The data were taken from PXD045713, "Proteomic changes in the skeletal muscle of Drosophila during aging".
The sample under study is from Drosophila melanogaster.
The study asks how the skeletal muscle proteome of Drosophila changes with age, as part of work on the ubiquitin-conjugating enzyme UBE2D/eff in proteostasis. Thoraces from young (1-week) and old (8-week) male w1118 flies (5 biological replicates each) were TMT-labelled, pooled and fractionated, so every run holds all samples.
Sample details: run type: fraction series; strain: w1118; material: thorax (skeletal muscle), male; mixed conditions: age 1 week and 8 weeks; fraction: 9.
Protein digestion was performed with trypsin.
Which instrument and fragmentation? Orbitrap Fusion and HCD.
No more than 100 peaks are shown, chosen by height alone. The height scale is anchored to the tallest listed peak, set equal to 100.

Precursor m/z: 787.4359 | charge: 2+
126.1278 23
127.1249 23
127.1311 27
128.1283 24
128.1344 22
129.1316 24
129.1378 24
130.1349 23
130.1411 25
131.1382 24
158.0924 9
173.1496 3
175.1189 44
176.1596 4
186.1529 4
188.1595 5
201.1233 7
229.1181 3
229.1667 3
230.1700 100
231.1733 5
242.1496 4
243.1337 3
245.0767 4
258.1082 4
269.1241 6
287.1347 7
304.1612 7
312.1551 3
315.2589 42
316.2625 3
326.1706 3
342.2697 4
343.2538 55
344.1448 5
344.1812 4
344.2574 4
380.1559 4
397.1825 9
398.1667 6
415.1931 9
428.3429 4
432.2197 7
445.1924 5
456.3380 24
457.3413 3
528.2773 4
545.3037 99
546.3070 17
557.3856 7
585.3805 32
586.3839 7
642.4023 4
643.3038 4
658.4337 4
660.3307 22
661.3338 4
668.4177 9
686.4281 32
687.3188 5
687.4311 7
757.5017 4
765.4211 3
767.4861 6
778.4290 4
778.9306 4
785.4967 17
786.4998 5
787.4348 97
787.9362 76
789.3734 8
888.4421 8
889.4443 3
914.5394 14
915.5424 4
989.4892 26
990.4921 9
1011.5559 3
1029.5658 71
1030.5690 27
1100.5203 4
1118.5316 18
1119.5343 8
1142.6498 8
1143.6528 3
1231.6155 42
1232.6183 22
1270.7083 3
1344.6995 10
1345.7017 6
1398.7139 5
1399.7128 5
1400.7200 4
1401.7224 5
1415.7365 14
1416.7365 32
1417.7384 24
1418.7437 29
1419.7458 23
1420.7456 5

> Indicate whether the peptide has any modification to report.
Yes, the peptide carries a TMT 6/10/11-plex tag on the N-terminus.

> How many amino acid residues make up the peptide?
A total of 11 residues.

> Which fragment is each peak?
175.1189 (y1 +R) | 304.1612 (y2 +E) | 432.2197 (y3 +Q) | 545.3037 (y4 +I) | 660.3307 (y5 +D) | 789.3734 (y6 +E) | 888.4421 (y7 +V) | 989.4892 (y8 +T) | 1118.5316 (y9 +E) | 1231.6155 (y10 +L) | 343.2538 (b1 +[TMT6plex]-I) | 456.3380 (b2 +L) | 585.3805 (b3 +E) | 686.4281 (b4 +T) | 785.4967 (b5 +V) | 914.5394 (b6 +E) | 1029.5658 (b7 +D) | 1142.6498 (b8 +I) | 1270.7083 (b9 +Q) | 158.0924 (y1-NH3) | 287.1347 (y2-NH3) | 415.1931 (y3-NH3) | 528.2773 (y4-NH3) | 643.3038 (y5-NH3) | 1100.5203 (y9-H2O) | 668.4177 (b4-H2O) | 767.4861 (b5-H2O) | 1011.5559 (b7-H2O) | 315.2589 (a1) | 428.3429 (a2) | 557.3856 (a3) | 658.4337 (a4) | 757.5017 (a5) | 778.4290 (precursor-H2O^2) | 787.4348 (precursor^2) | 201.1233 (int TV) | 229.1181 (int VE) | 242.1496 (int IQ) | 243.1337 (int LE) | 245.0767 (int ED) | 258.1082 (int QE) | 326.1706 (int LET-H2O) | 344.1448 (int VED) | 344.1812 (int LET) | 445.1924 (int TVED) | 230.1700 (whole tag) | 126.1278 (tag reporter) | 127.1249 (tag reporter) | 127.1311 (tag reporter) | 128.1283 (tag reporter) | 128.1344 (tag reporter) | 129.1316 (tag reporter) | 129.1378 (tag reporter) | 130.1349 (tag reporter) | 130.1411 (tag reporter) | 131.1382 (tag reporter) | 231.1733 (whole tag isotope) | 316.2625 (a1 isotope) | 344.2574 (b1 isotope) | 457.3413 (b2 isotope) | 546.3070 (y4 isotope) | 586.3839 (b3 isotope) | 661.3338 (y5 isotope) | 687.4311 (b4 isotope) | 778.9306 (precursor-H2O^2 isotope) | 786.4998 (b5 isotope) | 787.9362 (precursor^2 isotope) | 889.4443 (y7 isotope) | 915.5424 (b6 isotope) | 990.4921 (y8 isotope) | 1030.5690 (b7 isotope) | 1119.5343 (y9 isotope) | 1143.6528 (b8 isotope) | 1232.6183 (y10 isotope)

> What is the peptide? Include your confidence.
[TMT6plex]-ILETVEDIQER, probability 99%

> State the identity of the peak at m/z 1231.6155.
m/z: 1231.6155 | Ion: y10 | Description: the last 10 residues (LETVEDIQER), charge 1+

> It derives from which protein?
Spectrin alpha chain (alpha-Spec, P13395), residues 11 to 21.

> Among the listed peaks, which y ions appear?
y1, y2, y3, y4, y5, y6, y7, y8, y9 and y10.

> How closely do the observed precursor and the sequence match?
Theoretical m/z 787.4354; mass error +0.7 ppm.